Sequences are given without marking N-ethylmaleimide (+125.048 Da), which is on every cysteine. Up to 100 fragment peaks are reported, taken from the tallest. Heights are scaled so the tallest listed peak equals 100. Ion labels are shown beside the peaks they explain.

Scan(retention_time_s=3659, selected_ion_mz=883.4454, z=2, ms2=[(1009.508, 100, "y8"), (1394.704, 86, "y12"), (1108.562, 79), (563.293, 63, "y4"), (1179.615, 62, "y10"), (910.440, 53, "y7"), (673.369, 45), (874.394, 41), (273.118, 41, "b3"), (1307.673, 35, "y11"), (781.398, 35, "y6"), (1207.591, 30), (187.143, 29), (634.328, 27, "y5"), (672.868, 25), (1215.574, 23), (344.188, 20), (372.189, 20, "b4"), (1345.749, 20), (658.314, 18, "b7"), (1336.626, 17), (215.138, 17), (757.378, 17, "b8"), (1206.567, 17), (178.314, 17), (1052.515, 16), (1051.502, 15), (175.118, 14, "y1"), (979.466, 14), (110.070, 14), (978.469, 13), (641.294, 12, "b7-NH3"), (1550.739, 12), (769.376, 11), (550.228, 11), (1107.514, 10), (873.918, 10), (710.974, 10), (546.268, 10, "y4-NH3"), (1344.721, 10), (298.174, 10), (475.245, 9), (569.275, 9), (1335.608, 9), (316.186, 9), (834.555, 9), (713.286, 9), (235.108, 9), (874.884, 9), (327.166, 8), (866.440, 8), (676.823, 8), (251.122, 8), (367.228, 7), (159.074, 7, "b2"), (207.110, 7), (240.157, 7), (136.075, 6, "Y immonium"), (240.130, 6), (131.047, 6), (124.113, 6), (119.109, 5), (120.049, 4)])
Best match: TGNVSQAVVEFAPYQR
Match probability: 99%
Formula: C78H120N22O25; Monoisotopic mass: 1764.8795 Da; Mass error: -1.8 ppm; Cleavages seen: 12 of 15; Species: Rhodotorula toruloides; Neutral mass: 1764.876 Da; Order taken from the database: T1-G2, P13-Q15

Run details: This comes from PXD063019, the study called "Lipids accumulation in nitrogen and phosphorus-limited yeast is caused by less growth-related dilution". Species in the dataset: Yarrowia lipolytica and Rhodotorula toruloides. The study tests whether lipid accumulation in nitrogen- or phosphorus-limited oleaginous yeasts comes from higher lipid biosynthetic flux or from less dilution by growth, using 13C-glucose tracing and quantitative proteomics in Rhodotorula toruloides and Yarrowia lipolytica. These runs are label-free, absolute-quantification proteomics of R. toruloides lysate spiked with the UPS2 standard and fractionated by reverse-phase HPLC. Conditions of this sample: strain: IFO0880; material: cells; method: label-free data-dependent acquisition, Orbitrap Fusion Lumos. Enzyme used for proteolysis: trypsin. The fragmentation method was HCD.